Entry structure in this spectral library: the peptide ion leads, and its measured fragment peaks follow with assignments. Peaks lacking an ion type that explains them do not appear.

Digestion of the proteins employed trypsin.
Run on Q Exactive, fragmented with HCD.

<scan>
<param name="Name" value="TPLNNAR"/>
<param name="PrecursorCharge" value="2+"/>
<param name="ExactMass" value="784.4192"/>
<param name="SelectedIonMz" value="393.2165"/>
<mz>70.0658 74.0608 86.0970 87.0558 112.0874 158.0920 171.1125 175.1189 181.0968 183.1491 199.1075 211.1441 246.1562 312.1909 334.1797 342.6924 360.1983 384.2102 457.2141 474.2416 587.3251 684.3763</mz>
<intensity>655 358 441 16 18 17 316 220 21 225 182 130 133 28 71 999 90 108 24 478 471 118</intensity>
<ann>"P immonium" "a(1)" "L/I immonium" "N immonium" "R-NH3 immonium" "y(1)-NH3" "a(2)" "y(1)" "b(2)-H2O" "int. PL-CO" "b(2)" "int. PL" "y(2)" "b(3)" "y(6)-NH3 2+" "y(6) 2+" "y(3)" "prec-H2O 2+" "y(4)-NH3" "y(4)" "y(5)" "y(6)"</ann>
</scan>
Posterior probability: 99%